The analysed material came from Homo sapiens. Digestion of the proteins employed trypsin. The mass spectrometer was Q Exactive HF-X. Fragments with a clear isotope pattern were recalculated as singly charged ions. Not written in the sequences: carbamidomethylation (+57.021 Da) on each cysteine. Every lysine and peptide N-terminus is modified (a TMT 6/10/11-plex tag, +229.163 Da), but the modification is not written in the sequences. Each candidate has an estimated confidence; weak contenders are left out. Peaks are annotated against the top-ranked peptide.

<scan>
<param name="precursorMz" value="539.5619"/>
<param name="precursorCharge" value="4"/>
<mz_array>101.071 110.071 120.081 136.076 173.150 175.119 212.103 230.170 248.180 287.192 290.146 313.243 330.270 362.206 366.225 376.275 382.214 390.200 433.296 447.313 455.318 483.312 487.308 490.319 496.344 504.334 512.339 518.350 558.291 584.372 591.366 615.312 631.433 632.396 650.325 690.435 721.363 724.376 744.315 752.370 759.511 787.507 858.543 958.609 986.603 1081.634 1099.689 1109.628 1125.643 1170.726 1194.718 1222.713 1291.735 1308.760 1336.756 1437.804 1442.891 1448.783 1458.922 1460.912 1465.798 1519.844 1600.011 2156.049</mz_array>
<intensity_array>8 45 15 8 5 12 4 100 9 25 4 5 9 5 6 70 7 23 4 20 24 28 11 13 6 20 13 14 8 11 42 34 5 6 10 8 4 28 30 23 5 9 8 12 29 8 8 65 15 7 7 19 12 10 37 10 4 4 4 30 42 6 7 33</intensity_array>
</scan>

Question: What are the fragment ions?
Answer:
- y1+, 376.275
- y2+, 504.334
- y3+, 591.366
- y4+, 690.435
- b1+, 390.200
- b3+, 558.291
- b4+, 615.312
- b5+, 752.370
- b6+, 1109.628
- b7+, 1222.713
- b8+, 1336.756
- b9+, 1465.798
- y2-NH3+, 487.308
- b9-NH3+, 1448.783
- a1+, 362.206
- a5+, 724.376
- a6+, 1081.634
- a7+, 1194.718
- a8+, 1308.760
- a9+, 1437.804
- imm Q, 101.071
- imm H, 110.071
- intact tag, 230.170

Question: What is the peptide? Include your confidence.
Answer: CPAGHKLNEVSQK, probability 0.99

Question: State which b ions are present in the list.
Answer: b1, b3, b4, b5, b6, b7, b8 and b9.

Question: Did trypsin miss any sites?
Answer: Missed cleavages: 1; C-terminal to K6.

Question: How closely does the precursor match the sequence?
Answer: The error is -0.1 ppm relative to the theoretical m/z of 539.5620.

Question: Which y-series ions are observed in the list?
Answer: y1, y2, y3 and y4.